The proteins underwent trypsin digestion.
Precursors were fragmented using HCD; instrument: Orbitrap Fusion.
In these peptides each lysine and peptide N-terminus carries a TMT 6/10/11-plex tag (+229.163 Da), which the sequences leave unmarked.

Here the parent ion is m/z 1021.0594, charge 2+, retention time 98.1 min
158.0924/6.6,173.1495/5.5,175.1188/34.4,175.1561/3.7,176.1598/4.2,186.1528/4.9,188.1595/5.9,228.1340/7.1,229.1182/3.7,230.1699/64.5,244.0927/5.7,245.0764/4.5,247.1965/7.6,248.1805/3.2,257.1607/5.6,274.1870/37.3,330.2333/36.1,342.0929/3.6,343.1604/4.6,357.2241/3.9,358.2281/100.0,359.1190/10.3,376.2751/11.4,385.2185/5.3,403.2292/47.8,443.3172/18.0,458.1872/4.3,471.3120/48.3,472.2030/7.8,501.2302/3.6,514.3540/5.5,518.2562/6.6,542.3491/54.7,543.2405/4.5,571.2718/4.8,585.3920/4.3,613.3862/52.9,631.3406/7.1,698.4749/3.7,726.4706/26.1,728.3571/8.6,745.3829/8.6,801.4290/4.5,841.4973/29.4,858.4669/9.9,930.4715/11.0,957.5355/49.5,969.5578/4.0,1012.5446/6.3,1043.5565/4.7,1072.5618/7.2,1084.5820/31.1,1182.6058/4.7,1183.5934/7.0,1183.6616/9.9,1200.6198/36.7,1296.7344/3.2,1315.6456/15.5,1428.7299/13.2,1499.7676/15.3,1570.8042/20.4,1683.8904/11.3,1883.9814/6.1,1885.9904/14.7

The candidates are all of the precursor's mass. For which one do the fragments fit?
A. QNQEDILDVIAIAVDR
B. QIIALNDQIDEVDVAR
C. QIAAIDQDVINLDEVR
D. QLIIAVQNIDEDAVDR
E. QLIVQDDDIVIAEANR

C, QIAAIDQDVINLDEVR.

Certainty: 0.99
Fragment ions: y1-17 at 158.0924, y1 at 175.1188, internal IN at 228.1340, internal ID at 229.1182, cleaved tag at 230.1699, internal DQ at 244.0927, internal DE at 245.0764, y2-17 at 257.1607, y2 at 274.1870, a1 at 330.2333, internal QDV at 343.1604, b1 at 358.2281, internal DQD at 359.1190, y3-18 at 385.2185, y3 at 403.2292, a2 at 443.3172, internal DQDV at 458.1872, b2 at 471.3120, internal IDQD at 472.2030, y4-17 at 501.2302, a3 at 514.3540, y4 at 518.2562, b3 at 542.3491, a4 at 585.3920, b4 at 613.3862, y5 at 631.3406, a5 at 698.4749, b5 at 726.4706, y6-17 at 728.3571, y6 at 745.3829, b6 at 841.4973, y7 at 858.4669, y8 at 957.5355, b7 at 969.5578, precursor-17^2+ at 1012.5446, y9 at 1072.5618, b8 at 1084.5820, y10-18 at 1182.6058, y10-17 at 1183.5934, y10 at 1200.6198, b10 at 1296.7344, y11 at 1315.6456, y12 at 1428.7299, y13 at 1499.7676, y14 at 1570.8042, y15 at 1683.8904